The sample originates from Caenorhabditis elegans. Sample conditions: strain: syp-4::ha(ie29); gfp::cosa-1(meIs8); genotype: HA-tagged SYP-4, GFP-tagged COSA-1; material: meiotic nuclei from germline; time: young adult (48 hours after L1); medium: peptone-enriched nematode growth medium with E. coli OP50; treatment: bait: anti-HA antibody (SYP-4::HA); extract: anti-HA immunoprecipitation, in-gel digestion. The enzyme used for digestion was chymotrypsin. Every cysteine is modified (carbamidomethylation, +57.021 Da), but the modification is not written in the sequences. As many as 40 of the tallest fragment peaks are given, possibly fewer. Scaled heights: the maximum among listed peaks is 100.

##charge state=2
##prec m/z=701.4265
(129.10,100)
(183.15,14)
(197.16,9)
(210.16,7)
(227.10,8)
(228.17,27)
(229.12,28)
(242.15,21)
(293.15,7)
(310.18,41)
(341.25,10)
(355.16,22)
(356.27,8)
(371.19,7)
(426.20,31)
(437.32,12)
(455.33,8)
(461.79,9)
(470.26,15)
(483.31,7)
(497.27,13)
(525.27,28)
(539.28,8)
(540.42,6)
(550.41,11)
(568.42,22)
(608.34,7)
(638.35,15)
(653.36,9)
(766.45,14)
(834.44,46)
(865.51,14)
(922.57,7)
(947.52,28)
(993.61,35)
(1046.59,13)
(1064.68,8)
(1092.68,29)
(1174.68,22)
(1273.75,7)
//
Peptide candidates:
* KVKVLPEQAVKY (0.99)
PTMs: none; Monoisotopic mass: 1400.8391 Da; Precursor mass error: -0.5 ppm; Share of listed intensity explained: 64%; Backbone bonds with an ion: 9 of 11; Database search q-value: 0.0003; Species: Caenorhabditis elegans; Observed mass: 1400.838 Da
Explained peaks: 834.44: y7; 310.18: y2; 993.61: b9; 426.20: internal PEQA; 1092.68: b10; 525.27: internal PEQAV; 947.52: y8; 228.17: b2; 568.42: b5; 355.16: internal PEQ; 1174.68: y10; 1046.59: y9; 437.32: b4-H2O; 550.41: b5-H2O; 341.25: internal KVL; 461.79: b8²⁺; 653.36: internal PEQAVK; 455.33: b4; 356.27: b3; 227.10: internal PE; 1064.68: a10; 1273.75: y11; 922.57: b8; 210.16: b2-H2O; 293.15: y2-NH3; 608.34: y5; 540.42: a5